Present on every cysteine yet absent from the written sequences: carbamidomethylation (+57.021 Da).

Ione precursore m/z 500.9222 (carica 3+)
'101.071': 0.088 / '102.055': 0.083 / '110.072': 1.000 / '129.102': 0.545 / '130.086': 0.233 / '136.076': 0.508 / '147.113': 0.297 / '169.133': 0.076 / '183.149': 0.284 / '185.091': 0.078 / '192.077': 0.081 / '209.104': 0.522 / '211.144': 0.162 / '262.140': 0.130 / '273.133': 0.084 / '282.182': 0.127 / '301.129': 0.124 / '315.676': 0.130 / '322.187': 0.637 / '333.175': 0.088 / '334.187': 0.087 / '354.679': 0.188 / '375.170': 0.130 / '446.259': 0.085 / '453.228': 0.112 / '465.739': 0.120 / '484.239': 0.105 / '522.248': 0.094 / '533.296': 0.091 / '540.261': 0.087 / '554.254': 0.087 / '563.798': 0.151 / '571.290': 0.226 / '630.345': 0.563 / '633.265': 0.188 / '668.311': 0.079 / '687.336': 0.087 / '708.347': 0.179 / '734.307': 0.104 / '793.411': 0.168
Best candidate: KMDPVHYPSLADK
Assignment confidence: 0.99
Modified residues: none | Elemental formula: C67H105N17O20S | From protein: Aldehyde oxidase (AOX1, Q06278) | Position in protein: 536-548 | Taxon: Homo sapiens | Precursor neutral mass: 1499.745 Da
Annotation: H immonium = 110.07; y1-H2O = 129.10; y1-NH3 = 130.09; Y immonium = 136.08; y1 = 147.11; internal PS = 185.09; y2 = 262.14; internal HY-CO = 273.13; internal HY = 301.13; y6²⁺ = 315.68; y3 = 333.18; internal PVH = 334.19; b6²⁺ = 354.68; b3 = 375.17; y4 = 446.26; y8²⁺ = 465.74; internal PSLAD = 484.24; y5 = 533.30; y10²⁺ = 563.80; b5 = 571.29; y6 = 630.35; b6 = 708.35; y7 = 793.41

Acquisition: Source species: Homo sapiens. The sample: method: Q Exactive, LC-MS/MS. Proteolysis was carried out with trypsin. Method used for fragmentation: HCD.